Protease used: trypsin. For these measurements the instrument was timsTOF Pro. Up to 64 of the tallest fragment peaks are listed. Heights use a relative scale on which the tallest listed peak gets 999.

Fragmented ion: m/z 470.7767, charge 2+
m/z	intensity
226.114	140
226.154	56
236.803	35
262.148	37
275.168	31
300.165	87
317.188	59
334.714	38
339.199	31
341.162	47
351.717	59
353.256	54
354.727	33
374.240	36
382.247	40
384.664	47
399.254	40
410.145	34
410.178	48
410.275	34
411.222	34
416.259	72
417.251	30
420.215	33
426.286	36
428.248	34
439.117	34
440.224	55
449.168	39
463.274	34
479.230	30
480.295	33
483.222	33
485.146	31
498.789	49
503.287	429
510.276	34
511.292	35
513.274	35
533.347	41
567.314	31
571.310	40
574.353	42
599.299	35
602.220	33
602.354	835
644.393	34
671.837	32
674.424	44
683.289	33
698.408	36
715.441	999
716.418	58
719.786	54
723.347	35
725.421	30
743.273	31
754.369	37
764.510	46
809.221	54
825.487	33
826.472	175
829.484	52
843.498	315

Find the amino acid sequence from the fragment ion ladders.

The 2+ precursor ion, m/z 470.7767, has neutral mass 939.539 Da.

In the y series, reading runs from the C-terminus and begins at water plus a proton (19.018):
y 317.188: +298.170 = residues not identified by this step
y 416.259: +99.071 = V
y 503.287: +87.028 = S
y 602.354: +99.067 = V
y 715.441: +113.087 = L/I
y 843.498: +128.057 = Q
Remainder from the last y ion to MH+: 97.05 = P

b fragments, read from the N-terminus, starting with one proton (1.007):
b2 226.114: +225.107 = maybe P + Q; order not shown
b3 339.199: +113.085 = L/I

What the steps support is PQLVSV<gap 298.170>; they leave the rest open. Each L may be isoleucine.

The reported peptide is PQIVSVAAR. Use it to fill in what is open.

298.170 Da is AAR, whose residues add up to 298.175.
The whole peptide comes to 939.550 Da, against 939.539 measured.

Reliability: secure
Annotated peaks: 317.188 y3, 416.259 y4, 503.287 y5, 602.354 y6, 715.441 y7, 843.498 y8, 226.114 b2, 339.199 b3, 300.165 y3-NH3, 698.408 y7-NH3, 825.487 y8-H2O, 826.472 y8-NH3, 399.254 int(IVSV), 428.248 int(QIVS)